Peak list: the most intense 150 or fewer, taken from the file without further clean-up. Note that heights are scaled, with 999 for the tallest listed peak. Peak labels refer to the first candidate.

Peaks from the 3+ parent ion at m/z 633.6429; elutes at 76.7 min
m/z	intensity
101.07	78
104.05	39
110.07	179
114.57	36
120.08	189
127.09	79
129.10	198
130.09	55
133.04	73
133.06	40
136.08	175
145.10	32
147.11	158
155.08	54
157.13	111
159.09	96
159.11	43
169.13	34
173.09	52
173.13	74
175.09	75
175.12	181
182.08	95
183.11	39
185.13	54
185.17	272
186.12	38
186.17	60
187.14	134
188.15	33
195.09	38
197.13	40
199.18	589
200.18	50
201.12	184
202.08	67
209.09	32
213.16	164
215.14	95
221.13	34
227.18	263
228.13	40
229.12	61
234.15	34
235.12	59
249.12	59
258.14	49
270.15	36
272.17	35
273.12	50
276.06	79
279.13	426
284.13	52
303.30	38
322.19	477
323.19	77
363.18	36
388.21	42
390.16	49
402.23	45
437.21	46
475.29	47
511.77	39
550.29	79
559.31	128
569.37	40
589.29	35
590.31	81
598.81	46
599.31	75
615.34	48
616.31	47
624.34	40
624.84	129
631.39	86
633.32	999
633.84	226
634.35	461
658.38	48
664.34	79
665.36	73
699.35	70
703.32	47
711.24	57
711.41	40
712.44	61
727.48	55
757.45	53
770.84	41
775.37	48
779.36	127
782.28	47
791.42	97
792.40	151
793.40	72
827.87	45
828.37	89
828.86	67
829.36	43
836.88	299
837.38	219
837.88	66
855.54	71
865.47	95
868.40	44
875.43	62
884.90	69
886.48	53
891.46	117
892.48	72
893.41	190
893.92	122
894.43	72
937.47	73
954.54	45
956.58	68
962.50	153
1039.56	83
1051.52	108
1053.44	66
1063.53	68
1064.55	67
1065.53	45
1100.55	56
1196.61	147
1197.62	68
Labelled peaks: 175.12 y1 +R; 322.19 y2 +F; 437.21 y3 +D; 664.34 y5 +NL; 792.40 y6 +Q; 891.46 y7 +V; 962.50 y8 +A; 550.29 y9^2 +H; 1196.61 y10 +P; 598.81 y10^2; 699.35 y12^2 +NS; 779.36 y13^2 +C[Carbamidomethyl]; 836.88 y14^2 +D; 893.41 y15^2 +L; 227.18 b2 +IL; 703.32 b6; 775.37 y6-NH3; 590.31 y10-NH3^2; 770.84 y13-NH3^2; 827.87 y14-H2O^2; 828.37 y14-NH3^2; 884.90 y15-NH3^2; 199.18 a2; 101.07 imm Q; 110.07 imm H; 120.08 imm F; 133.04 imm C(cam); 200.18 a2 13C; 323.19 y2 13C; 793.40 y6 13C; 837.38 y14^2 13C; 837.88 y14^2 13C2; 893.92 y15^2 13C; 1197.62 y10 13C
Candidates:
1. ILDC[Carbamidomethyl]NSPHAVQNLDFR | 0.99
PTMs: carbamidomethylation on C4
Molecular formula: C81H127N25O26S
Precursor mass error: -1.9 ppm
Bond coverage: 13 of 15
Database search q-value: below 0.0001
Observed mass: 1897.907 Da

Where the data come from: Protease for the digest: trypsin. Peptides were fragmented with HCD.